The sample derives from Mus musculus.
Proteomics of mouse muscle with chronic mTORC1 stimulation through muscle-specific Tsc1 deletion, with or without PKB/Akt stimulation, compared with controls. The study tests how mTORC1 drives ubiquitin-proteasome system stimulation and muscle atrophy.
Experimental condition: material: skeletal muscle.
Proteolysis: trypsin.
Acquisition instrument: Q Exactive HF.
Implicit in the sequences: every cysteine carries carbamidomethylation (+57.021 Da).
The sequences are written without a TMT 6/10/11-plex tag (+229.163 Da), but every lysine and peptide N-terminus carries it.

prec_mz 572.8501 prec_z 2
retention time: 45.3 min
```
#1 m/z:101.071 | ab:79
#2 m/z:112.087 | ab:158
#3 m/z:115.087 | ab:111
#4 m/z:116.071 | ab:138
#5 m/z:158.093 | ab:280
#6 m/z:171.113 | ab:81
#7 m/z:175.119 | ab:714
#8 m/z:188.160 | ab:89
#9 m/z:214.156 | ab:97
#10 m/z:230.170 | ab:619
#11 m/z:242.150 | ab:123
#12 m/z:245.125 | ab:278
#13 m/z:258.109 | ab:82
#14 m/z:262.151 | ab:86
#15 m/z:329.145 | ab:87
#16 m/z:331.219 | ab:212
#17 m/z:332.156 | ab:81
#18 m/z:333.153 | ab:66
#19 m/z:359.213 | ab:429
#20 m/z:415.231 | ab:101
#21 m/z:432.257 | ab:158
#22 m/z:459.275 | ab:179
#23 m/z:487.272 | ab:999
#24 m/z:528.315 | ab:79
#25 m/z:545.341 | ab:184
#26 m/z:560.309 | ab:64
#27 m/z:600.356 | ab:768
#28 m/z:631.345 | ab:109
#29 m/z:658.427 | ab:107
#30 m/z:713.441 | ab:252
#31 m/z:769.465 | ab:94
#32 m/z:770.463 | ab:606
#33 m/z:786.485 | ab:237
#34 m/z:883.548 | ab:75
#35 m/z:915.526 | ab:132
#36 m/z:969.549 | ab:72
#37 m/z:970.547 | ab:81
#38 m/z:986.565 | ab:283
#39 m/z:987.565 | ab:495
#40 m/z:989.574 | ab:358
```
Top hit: EQIIGLSR
Confidence: 99%
Modifications: only the fixed ones; Precursor mass error: +3.7 ppm; Explained intensity: 76%; Bonds covered: 7 of 7; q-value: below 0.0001; Order taken from the database: none
Fragment annotation: y1 175.119; y2 262.151; y4 432.257; y5 545.341; y6 658.427; y7 786.485; b1 359.213; b2 487.272; b3 600.356; b4 713.441; b5 770.463; b6 883.548; y1-NH3 158.093; y2-NH3 245.125; y4-NH3 415.231; y5-NH3 528.315; y7-NH3 769.465; a1 331.219; a2 459.275; int(IG) 171.113; int(QI-CO) 214.156; int(QI) 242.150; Imm-Q 101.071; Imm-R-NH3 112.087; intact tag 230.170